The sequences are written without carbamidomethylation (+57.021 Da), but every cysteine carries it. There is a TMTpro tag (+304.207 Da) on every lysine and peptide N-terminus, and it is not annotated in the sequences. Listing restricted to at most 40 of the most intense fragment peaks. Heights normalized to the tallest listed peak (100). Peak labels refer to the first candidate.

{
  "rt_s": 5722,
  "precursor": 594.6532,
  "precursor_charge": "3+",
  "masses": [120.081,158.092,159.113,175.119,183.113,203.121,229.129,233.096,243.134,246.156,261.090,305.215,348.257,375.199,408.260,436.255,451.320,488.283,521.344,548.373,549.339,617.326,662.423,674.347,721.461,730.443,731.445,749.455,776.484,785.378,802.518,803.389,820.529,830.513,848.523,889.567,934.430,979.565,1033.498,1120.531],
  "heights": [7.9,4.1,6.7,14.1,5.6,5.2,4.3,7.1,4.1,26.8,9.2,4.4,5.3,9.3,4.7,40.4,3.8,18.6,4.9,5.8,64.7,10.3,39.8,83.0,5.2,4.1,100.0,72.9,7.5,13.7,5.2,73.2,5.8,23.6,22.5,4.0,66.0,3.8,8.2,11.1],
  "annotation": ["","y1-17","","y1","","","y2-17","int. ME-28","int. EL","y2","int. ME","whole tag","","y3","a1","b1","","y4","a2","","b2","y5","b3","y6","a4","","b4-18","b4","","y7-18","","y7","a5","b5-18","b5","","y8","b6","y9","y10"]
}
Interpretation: MLLSVMEGELEAR
ID confidence: 99%
Alternative assignments: n/a
Mods: only the fixed ones
Chemical formula: C70[13C]7H133N17[15N]2O24S2
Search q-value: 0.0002
Source protein: Cortactin-binding protein 2 (Cttnbp2, Q2IBD4)
Location: 43-55
Measured neutral mass: 1780.938 Da

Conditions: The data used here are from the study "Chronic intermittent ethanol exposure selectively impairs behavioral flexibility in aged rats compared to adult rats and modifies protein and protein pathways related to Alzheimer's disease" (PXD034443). In terms of species, the sample is from Rattus norvegicus. Sample conditions: material: hippocampus; time: aged (70 weeks old at start); tmt mix: ethanol gavage and water gavage rats; fraction: 6. Digestion enzyme: trypsin. Instrument | Q Exactive HF.